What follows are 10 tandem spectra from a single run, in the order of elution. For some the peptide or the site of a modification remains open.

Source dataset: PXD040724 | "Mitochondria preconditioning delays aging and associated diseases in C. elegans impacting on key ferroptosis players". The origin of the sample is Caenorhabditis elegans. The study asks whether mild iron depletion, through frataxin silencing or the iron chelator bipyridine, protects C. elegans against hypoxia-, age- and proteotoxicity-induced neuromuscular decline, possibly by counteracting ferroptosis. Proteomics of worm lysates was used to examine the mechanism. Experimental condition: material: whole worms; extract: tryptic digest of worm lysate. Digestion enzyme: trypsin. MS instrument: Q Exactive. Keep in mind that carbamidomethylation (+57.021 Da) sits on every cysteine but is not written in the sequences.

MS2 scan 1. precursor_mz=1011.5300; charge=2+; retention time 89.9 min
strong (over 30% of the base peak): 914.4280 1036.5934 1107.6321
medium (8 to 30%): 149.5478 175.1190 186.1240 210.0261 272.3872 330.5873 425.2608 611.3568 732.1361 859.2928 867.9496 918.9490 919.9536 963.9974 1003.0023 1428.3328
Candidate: WAGKDENIAAAQEVLLHR picked at isotope +1
ID confidence: possible, 60%
Neutral mass: 2021.045 Da (M+1 peak)
Interpreted peaks: y1 at 175.1190 | y3 at 425.2608 | y9 at 1036.5934 | y10 at 1107.6321 | b8 at 914.4280 | int GK at 186.1240

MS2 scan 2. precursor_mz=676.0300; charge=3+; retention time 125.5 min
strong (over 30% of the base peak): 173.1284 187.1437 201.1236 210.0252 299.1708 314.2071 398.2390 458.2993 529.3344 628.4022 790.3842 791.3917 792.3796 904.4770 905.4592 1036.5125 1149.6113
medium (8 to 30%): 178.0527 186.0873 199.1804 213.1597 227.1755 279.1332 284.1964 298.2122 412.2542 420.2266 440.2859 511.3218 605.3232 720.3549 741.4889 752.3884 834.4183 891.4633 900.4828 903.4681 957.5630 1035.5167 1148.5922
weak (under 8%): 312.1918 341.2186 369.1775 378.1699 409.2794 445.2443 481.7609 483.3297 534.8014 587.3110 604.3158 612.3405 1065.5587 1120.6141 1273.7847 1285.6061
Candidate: SKEFNADLYDTLVAPTLK picked at isotope +1
ID confidence: probable, 85%
Protein: Deoxyribonuclease-2 (nuc-1, Q17778)
Protein positions: 260-277
Neutral mass: 2025.068 Da (M+1 peak)
Stretches of unproven order: S1-K2, E3-L8, D10-T11, P15-K18
Interpreted peaks: y4 at 458.2993 | y5 at 529.3344 | y6 at 628.4022 | y7 at 741.4889 | y9 at 957.5630 | y10 at 1120.6141 | y16^2 at 905.4592 | y4-H2O at 440.2859 | y5-H2O at 511.3218 | int LVA at 284.1964 | int PTL at 312.1918 | int TLV at 314.2071

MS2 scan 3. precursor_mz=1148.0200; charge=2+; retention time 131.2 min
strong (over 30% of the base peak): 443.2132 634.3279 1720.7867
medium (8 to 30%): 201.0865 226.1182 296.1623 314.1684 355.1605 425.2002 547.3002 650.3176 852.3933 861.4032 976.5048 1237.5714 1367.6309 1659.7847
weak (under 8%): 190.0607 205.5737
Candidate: EIAEMPQEEFDN[Deamidated]QVSGMIAR
ID confidence: possible, 45%
Other candidates: EIAEMPQEEFDNQVSGMIAR picked at isotope +1 (unlikely, 20%); EIAEMPQEEFDNQ[Deamidated]VSGMIAR (unlikely, 15%)
Protein: Insulin-degrading enzyme (CELE_F44E7.4, O16249)
Protein positions: 915-934
Neutral mass: 2294.025 Da
Interpreted peaks for the leading candidate: y5 at 547.3002 | y6 at 634.3279 | y9 at 976.5048 | y12 at 1367.6309 | y15^2 at 861.4032 | b3 at 314.1684 | b4 at 443.2132 | y15-H2O^2 at 852.3933 | b3-H2O at 296.1623 | b4-H2O at 425.2002 | int AE at 201.0865 | int PQ at 226.1182 | int PQE at 355.1605

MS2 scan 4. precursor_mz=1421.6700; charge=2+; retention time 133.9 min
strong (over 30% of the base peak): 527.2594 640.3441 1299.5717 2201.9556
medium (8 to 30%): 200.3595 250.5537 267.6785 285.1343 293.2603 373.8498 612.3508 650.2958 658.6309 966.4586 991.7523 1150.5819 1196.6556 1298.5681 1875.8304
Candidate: HFELLPNDAIVCNVGHFDCEIDVK picked at isotope +1
ID confidence: probable, 90%
Protein: Adenosylhomocysteinase (ahcy-1, P27604)
Protein positions: 288-311
Neutral mass: 2841.325 Da (M+1 peak)
Stretches of unproven order: H1-F2, E3-L4, P6-D8, A9-I10, V11-D22, V23-K24
Interpreted peaks: y16 at 1875.8304 | y19 at 2201.9556 | b2 at 285.1343 | b4 at 527.2594 | b5 at 640.3441 | b8 at 966.4586 | b10 at 1150.5819 | b22^2 at 1298.5681 | a5 at 612.3508

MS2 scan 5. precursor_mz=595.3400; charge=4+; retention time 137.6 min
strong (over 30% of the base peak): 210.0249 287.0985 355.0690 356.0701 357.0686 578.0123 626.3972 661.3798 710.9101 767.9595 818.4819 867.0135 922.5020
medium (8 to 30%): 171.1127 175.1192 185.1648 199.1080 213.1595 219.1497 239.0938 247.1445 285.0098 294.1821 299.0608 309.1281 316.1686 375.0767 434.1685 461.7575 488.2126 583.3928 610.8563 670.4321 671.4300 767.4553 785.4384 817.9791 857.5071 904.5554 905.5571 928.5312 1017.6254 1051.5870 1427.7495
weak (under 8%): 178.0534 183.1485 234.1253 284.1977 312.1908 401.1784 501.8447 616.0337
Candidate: DGNFVLPTIVTGLKHDSPVVLR picked at isotope +1
ID confidence: confident, 99%
Protein: Putative aldehyde dehydrogenase family 7 member A1 homolog (alh-9, P46562)
Protein positions: 397-418
Neutral mass: 2377.331 Da (M+1 peak)
Stretches of unproven order: D1-N3, V5-L6, G12-K14, P18-L21
Interpreted peaks: y1 at 175.1192 | y5 at 583.3928 | y6 at 670.4321 | y7 at 785.4384 | y8 at 922.5020 | y8^2 at 461.7575 | y11^2 at 610.8563 | y12^2 at 661.3798 | y13^2 at 710.9101 | y14^2 at 767.4553 | y15^2 at 817.9791 | y16^3 at 578.0123 | b3 at 287.0985 | b4 at 434.1685 | y16-H2O^2 at 857.5071 | int LPT-H2O at 294.1821 | int LPT at 312.1908 | y6 iso1 at 671.4300 | y14^2 iso1 at 767.9595 | y15^2 iso1 at 818.4819

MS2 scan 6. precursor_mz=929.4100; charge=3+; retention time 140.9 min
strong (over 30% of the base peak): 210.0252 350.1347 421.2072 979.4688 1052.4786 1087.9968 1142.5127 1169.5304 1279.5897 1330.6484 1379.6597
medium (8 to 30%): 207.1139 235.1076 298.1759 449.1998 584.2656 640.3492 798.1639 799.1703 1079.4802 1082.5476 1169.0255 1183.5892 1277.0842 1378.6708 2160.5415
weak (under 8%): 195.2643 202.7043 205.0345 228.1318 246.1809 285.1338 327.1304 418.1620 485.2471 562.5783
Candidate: YADVYASSCYN[Deamidated]LVHYPSFYYFR
ID confidence: likely, 80%
Neutral mass: 2785.208 Da
Interpreted peaks: y3 at 485.2471 | y7 at 979.4688 | y8 at 1142.5127 | y9 at 1279.5897 | y10 at 1378.6708 | y16^2 at 1052.4786 | y17^2 at 1087.9968 | y18^2 at 1169.5304 | b2 at 235.1076 | b3 at 350.1347 | b4 at 449.1998 | y17-NH3^2 at 1079.4802 | a2 at 207.1139 | a4 at 421.2072

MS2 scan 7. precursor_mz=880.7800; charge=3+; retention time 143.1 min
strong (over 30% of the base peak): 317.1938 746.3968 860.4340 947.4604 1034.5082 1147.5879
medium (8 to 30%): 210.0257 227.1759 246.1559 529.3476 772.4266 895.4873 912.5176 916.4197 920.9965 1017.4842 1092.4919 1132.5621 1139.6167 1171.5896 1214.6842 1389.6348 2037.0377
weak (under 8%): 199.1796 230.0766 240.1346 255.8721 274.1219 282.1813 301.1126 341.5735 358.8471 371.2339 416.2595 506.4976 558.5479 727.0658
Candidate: VSLAQNSLVGSYCILSSNGCLVAAR picked at isotope +1
ID confidence: probable, 85%
Protein: Eukaryotic translation initiation factor 6 (eif-6, O62106)
Protein positions: 140-164
Neutral mass: 2639.318 Da (M+1 peak)
Stretches of unproven order: V1-A4, Q5-V9, G10-I14, G19-C20, A24-R25
Interpreted peaks: y2 at 246.1559 | y3 at 317.1938 | y4 at 416.2595 | y5 at 529.3476 | y7 at 746.3968 | y8 at 860.4340 | y9 at 947.4604 | y10 at 1034.5082 | y11 at 1147.5879 | b4 at 371.2339 | b9 at 912.5176 | y10-NH3 at 1017.4842 | b3-H2O at 282.1813 | b9-NH3 at 895.4873 | int IL-CO at 199.1796 | int IL at 227.1759 | int CI at 274.1219

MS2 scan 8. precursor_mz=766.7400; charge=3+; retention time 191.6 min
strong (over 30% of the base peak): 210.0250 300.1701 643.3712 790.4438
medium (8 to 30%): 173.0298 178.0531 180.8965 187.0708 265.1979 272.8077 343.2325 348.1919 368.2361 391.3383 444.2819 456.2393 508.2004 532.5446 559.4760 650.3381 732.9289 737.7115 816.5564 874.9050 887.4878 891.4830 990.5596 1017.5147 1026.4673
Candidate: IWISNGGFADVFTVFAQTPVK picked at isotope +1
ID confidence: likely, 70%
Other candidates: IWISN[Deamidated]GGFADVFTVFAQTPVK (unlikely, 20%)
Protein: Very long-chain specific acyl-CoA dehydrogenase, mitochondrial (acdh-12, Q19057)
Protein positions: 217-237
Neutral mass: 2297.198 Da (M+1 peak)
Interpreted peaks for the leading candidate: y3 at 343.2325 | y4 at 444.2819 | y6 at 643.3712 | y7 at 790.4438 | y9 at 990.5596 | b2 at 300.1701 | int VFT at 348.1919

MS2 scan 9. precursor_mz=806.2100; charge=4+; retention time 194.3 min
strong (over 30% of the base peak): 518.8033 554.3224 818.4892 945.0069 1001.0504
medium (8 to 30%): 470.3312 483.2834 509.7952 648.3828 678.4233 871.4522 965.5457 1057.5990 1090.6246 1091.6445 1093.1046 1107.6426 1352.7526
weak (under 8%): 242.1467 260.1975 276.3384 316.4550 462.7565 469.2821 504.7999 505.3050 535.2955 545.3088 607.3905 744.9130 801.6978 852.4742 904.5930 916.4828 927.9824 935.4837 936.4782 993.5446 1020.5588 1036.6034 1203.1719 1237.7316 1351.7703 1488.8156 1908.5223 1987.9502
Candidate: QVHAVLLGFAALLGENVHNFGELLAHPILK picked at isotope +1
ID confidence: probable, 95%
Protein: 26S proteasome non-ATPase regulatory subunit 13 (rpn-9, Q22253)
Protein positions: 203-232
Neutral mass: 3220.811 Da (M+1 peak)
Stretches of unproven order: Q1-V5, L7-G8, L13-V17, F20-E22, P27-I28, L29-K30
Interpreted peaks: y2 at 260.1975 | y4 at 470.3312 | y5 at 607.3905 | y6 at 678.4233 | y8 at 904.5930 | y11 at 1237.7316 | y12 at 1351.7703 | y13 at 1488.8156 | y13^2 at 744.9130 | y18^2 at 1001.0504 | y19^2 at 1057.5990 | y20^2 at 1093.1046 | b5 at 535.2955 | b6 at 648.3828 | b8 at 818.4892 | b9 at 965.5457 | b9^2 at 483.2834 | b10 at 1036.6034 | b10^2 at 518.8033 | b11 at 1107.6426 | b11^2 at 554.3224 | y17-H2O^2 at 935.4837 | b10-H2O^2 at 509.7952 | b11-NH3 at 1090.6246 | b11-H2O^2 at 545.3088 | precursor-NH3^4 at 801.6978

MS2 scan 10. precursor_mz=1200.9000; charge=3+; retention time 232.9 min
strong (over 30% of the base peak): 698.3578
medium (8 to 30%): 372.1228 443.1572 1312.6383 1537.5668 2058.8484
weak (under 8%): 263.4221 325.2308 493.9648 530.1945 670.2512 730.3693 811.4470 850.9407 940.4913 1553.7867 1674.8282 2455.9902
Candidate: CDIASSADTFDFFGGIATAVLQGDSLELPGGPSQR picked at isotope +1
ID confidence: possible, 60%
Neutral mass: 3599.678 Da (M+1 peak)
Interpreted peaks: y7 at 698.3578 | y8 at 811.4470 | y9 at 940.4913 | y13 at 1312.6383 | y15 at 1553.7867